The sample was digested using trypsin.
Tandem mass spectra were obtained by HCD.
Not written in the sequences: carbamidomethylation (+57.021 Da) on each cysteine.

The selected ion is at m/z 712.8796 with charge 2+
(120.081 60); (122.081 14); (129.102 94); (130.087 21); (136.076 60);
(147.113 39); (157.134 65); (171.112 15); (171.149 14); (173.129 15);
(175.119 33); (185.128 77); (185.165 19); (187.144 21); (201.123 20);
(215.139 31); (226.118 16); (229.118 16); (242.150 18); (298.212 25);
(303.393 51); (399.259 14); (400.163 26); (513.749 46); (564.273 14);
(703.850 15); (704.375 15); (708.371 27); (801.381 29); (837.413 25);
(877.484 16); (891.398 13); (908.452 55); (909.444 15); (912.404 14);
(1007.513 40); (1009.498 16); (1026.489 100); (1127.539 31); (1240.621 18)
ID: AILTPQNTFYEK
Match confidence: highly likely
Next best: none close
Molecular formula: C66H101N15O20 | Calculated mass: 1423.7347 Da | Mass error: +7.0 ppm | Intensity explained: 62%
Identified fragments: y8 1026.489 | y1-H2O 129.102 | b2 185.128 | a2 157.134 | immonium F 120.081 | immonium Y 136.076 | y8 2+ 513.749 | y1 147.113 | int. LT 215.139 | y9 1127.539 | y6 801.381 | b3 298.212 | int. LT-CO 187.144 | y1-NH3 130.087 | y10 1240.621 | int. PQ 226.118 | y9 2+ 564.273 | y7-NH3 912.404 | b4 399.259